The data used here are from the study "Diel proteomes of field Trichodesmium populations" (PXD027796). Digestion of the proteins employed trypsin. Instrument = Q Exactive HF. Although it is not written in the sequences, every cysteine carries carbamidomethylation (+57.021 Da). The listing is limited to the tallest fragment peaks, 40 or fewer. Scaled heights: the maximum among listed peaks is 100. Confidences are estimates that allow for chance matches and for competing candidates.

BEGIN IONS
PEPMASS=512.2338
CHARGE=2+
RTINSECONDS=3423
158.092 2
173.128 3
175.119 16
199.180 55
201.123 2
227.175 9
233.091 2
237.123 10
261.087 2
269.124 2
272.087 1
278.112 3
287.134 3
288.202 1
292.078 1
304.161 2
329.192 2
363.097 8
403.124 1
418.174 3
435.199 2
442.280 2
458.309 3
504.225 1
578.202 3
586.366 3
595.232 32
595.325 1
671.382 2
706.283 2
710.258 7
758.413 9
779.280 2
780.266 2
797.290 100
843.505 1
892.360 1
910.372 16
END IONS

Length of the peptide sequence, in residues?
It contains 8 residues.

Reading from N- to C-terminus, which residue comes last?
R = arginine.

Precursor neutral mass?
It comes to 1022.453 Da, via (m/z − 1.00728) × 2.

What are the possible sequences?
IISDCMER (prob. 0.99)

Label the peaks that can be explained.
158.092 -> y1-NH3+; 173.128 -> int(IS-CO); 175.119 -> y1+; 199.180 -> a2+; 201.123 -> int(IS); 227.175 -> b2+; 287.134 -> y2-NH3+; 292.078 -> int(CM); 304.161 -> y2+; 363.097 -> int(SDC); 418.174 -> y3-NH3+; 435.199 -> y3+; 578.202 -> y4-NH3+; 595.232 -> y4+; 710.258 -> y5+; 779.280 -> y6-H2O+; 780.266 -> y6-NH3+; 797.290 -> y6+; 892.360 -> y7-H2O+; 910.372 -> y7+

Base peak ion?
The ion y6+ gives the peak at m/z 797.290; it corresponds to the last 6 residues (SDCMER), charge 1+.